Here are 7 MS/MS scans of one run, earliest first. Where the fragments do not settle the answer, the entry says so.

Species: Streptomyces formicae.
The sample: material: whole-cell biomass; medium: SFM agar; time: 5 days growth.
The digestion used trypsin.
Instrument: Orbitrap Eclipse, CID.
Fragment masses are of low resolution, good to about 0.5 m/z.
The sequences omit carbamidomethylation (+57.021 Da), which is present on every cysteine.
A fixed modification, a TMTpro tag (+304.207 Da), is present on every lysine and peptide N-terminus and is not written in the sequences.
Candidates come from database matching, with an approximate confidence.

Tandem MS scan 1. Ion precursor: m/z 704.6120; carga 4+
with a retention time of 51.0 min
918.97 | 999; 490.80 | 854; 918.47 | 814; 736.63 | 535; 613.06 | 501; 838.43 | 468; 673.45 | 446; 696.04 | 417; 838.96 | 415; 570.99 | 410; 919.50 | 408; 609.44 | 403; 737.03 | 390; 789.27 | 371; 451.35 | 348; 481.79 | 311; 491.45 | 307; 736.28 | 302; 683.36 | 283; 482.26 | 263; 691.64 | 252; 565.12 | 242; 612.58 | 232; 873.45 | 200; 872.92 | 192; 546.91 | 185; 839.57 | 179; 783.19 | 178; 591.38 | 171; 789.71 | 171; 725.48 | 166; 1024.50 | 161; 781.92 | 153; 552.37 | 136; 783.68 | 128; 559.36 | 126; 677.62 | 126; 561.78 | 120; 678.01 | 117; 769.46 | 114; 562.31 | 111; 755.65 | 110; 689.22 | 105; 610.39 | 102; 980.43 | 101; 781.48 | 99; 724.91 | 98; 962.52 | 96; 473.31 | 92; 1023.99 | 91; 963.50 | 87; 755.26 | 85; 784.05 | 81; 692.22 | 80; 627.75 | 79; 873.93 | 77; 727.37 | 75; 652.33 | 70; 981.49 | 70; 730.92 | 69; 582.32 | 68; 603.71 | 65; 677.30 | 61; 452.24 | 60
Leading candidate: HNRPPAN[Deamidated]GLADINCPNCGTK 0.80; alternatively HN[Deamidated]RPPANGLADINCPNCGTK 0.15
Peak assignments (first sequence):
y6^2 490.80
b14^2 918.47
b17^3 736.63
b13^2 838.43
y7^2 570.99
y3 609.44
b19^3 789.27
y1 451.35
b7^2 546.91
y3-H2O 591.38
y2 552.37
y4 769.46
y3 isotope 610.39
y6 980.43
b12^2 or a4 781.48
b11^2 724.91
y6-H2O 962.52
b16^2 1023.99
y8^2 627.75
y6 isotope 981.49
y1 isotope 452.24

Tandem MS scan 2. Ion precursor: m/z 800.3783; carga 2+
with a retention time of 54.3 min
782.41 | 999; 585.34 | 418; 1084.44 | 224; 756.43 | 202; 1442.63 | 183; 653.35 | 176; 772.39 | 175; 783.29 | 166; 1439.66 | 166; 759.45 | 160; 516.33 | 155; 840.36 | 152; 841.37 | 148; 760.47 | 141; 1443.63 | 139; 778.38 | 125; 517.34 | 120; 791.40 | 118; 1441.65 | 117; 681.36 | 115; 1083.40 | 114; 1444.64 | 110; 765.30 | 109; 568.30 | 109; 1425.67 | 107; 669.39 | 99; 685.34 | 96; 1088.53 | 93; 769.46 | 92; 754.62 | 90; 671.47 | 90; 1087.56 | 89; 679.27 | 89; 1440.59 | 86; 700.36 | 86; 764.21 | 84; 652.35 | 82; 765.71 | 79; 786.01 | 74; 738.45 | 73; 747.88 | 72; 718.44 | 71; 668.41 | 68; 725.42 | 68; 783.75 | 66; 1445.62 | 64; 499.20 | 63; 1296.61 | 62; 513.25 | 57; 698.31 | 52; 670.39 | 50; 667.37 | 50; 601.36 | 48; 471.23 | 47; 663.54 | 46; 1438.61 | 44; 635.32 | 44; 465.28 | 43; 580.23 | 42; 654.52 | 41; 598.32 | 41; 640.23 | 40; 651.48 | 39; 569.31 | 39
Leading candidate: CMEDQDLVER isolated at M+1 0.50
Peak assignments:
y6 759.45
y4 516.33
b4 840.36
b6 1083.40
a2 568.30
b3 725.42
y4-NH3 499.20
b1 465.28

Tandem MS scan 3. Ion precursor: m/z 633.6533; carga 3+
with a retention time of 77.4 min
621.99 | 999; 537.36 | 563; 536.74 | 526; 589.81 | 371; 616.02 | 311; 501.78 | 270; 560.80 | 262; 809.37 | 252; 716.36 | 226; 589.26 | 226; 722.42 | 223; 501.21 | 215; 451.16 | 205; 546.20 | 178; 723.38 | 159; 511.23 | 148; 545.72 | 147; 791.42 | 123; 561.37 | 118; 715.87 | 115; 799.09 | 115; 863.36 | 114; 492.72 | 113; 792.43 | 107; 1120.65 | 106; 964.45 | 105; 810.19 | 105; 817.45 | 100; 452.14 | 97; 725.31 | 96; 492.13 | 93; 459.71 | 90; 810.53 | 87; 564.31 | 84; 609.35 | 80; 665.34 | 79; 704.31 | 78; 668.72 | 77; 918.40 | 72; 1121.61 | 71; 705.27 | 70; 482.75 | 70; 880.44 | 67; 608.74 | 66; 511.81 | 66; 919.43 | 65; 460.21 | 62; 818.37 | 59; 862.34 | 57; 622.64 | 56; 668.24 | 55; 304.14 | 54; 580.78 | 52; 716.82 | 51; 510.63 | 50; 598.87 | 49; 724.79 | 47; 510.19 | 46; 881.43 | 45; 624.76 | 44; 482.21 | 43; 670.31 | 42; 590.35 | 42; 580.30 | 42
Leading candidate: YSDFTTASGTLFER 0.99
Peak assignments:
b7-H2O^2 536.74
y7 809.37
y13^2 716.36
b8^2 589.26
y6 722.42
y3 451.16
b7^2 545.72
b13^2 or y8-NH3 863.36
y9-NH3 964.45
y7 isotope 810.19
b4 817.45
b11^2 725.31
y4 564.31
y5 665.34
y6-H2O 704.31
b5 918.40
y8 880.44
b9-H2O^2 608.74
b4 isotope 818.37
b10^2 668.24
y2 304.14
y8 isotope 881.43
b3 670.31
b8-H2O^2 580.30

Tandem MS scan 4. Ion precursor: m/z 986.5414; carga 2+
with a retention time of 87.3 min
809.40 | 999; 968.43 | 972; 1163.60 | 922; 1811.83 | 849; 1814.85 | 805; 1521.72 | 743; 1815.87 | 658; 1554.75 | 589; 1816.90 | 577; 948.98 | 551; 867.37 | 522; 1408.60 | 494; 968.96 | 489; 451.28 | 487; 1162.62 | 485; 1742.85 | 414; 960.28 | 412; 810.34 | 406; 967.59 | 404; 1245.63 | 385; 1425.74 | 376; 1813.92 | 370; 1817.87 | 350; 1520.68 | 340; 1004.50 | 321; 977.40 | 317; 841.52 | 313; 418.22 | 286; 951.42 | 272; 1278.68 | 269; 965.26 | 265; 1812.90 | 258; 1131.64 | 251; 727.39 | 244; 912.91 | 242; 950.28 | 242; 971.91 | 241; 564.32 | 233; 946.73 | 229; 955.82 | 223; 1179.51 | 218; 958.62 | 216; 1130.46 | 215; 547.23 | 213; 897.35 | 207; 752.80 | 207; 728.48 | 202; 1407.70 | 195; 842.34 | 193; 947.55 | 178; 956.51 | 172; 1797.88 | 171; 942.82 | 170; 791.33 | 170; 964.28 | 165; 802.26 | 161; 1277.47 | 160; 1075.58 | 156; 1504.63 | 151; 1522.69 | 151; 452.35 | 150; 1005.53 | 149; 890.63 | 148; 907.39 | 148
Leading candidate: LEFDSAYNYLK isolated at M+1 0.80; alternatively LEFDSAYN[Deamidated]YLK 0.20
Peak assignments (first sequence):
b4 809.40
y1 451.28
y7 1162.62
b4 isotope 810.34
b6 967.59
b10 1520.68
y5 1004.50
y4 841.52
b1 418.22
y3 727.39
y2 564.32
b7 1130.46
b2 547.23
b9 or y9-NH3 1407.70
y4 isotope 842.34
b4-H2O 791.33
y6 1075.58
y1 isotope 452.35
y5 isotope 1005.53

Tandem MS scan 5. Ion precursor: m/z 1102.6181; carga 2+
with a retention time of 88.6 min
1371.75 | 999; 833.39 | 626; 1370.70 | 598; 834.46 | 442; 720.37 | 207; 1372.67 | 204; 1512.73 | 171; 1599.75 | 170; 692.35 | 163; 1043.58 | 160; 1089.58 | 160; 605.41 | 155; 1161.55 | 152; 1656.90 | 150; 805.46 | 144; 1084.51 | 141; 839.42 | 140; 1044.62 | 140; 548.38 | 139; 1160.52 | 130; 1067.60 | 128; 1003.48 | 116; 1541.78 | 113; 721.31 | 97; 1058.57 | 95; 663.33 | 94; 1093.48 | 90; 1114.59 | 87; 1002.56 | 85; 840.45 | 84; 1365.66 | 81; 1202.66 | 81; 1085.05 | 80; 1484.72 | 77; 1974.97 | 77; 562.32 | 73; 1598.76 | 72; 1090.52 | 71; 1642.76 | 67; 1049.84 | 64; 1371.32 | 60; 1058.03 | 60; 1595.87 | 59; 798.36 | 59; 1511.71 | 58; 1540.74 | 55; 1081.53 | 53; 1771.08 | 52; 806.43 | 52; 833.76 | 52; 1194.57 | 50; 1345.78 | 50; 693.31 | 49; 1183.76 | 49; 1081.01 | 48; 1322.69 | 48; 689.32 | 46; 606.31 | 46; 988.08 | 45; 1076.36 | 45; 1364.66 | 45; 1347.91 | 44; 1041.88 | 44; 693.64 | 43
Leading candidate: EQTGLPLASYFSGPK isolated at M+1 0.99
Peak assignments:
b5 833.39
y10 1370.70
b4 720.37
y4 692.35
b7 1043.58
y7 1089.58
y3 605.41
a5 805.46
y5 839.42
y2 548.38
y8 1160.52
b4 isotope 721.31
b3 663.33
b8 1114.59
y6 1002.56
y5 isotope 840.45
b2 562.32
b12 1598.76
y7 isotope 1090.52
b11 1511.71
y12 1540.74
y4 isotope 693.31
b9-H2O 1183.76
y3 isotope 606.31
b10 1364.66

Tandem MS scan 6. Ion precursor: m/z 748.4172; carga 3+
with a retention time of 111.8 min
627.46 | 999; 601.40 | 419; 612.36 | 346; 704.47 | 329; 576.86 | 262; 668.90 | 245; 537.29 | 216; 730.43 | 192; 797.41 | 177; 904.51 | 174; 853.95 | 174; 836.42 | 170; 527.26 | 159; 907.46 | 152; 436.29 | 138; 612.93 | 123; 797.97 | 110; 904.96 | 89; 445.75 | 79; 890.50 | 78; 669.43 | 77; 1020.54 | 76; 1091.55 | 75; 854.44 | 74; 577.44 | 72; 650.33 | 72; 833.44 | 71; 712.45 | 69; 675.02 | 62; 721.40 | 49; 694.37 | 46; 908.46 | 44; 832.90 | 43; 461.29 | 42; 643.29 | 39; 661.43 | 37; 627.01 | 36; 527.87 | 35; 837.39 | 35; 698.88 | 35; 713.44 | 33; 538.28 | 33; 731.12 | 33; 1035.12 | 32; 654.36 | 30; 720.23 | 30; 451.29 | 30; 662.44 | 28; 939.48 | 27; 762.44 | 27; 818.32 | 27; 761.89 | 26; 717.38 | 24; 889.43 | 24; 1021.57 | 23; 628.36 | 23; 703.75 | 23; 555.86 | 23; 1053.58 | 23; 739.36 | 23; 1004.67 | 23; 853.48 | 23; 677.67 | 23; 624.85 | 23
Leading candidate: TAAITGAYVALADAITW[Trp->Kynurenin]AR 0.85
Peak assignments:
b10^2 612.36
b12^2 704.47
b9^2 576.86
y4 537.29
b14^2 797.41
b16^2 904.51
b15^2 853.95
y7 836.42
b8^2 527.26
y8 907.46
y3 436.29
b7 890.50
y9 1020.54
y10 1091.55
y5 650.33
y6 721.40
y8 isotope 908.46
b4 661.43
y7 isotope 837.39
y4 isotope 538.28
b5 762.44
y8-H2O 889.43
y9 isotope 1021.57
b8 1053.58

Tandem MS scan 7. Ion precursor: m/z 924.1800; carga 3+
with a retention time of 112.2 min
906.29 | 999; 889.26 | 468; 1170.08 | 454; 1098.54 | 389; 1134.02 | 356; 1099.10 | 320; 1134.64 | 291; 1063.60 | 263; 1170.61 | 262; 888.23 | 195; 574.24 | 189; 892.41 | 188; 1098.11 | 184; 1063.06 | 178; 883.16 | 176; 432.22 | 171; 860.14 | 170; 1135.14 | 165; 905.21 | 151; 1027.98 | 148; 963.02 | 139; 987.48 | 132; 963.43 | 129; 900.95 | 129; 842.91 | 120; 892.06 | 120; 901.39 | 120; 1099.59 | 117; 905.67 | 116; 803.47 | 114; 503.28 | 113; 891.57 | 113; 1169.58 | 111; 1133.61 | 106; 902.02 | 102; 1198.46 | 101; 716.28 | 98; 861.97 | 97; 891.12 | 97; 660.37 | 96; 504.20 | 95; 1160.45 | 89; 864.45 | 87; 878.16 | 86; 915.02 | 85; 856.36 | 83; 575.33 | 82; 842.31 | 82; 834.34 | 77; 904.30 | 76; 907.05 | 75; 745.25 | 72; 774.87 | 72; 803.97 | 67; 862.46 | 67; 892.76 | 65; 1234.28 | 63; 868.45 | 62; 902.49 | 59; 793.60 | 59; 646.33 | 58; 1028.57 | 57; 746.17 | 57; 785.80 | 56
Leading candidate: ELLPVMATPAIEIVAAEAAAAGAER isolated at M+2 0.90
Peak assignments:
b19^2 1098.54
b20^2 1134.02
y6 574.24
b18^2 1063.06
y4 432.22
b16^2 963.02
y11 or b6 987.48
y5 503.28
y19^2 or b14^2 891.57
y8 716.28
b3 660.37
b5 or y18^2 856.36
y6 isotope 575.33
b13^2 842.31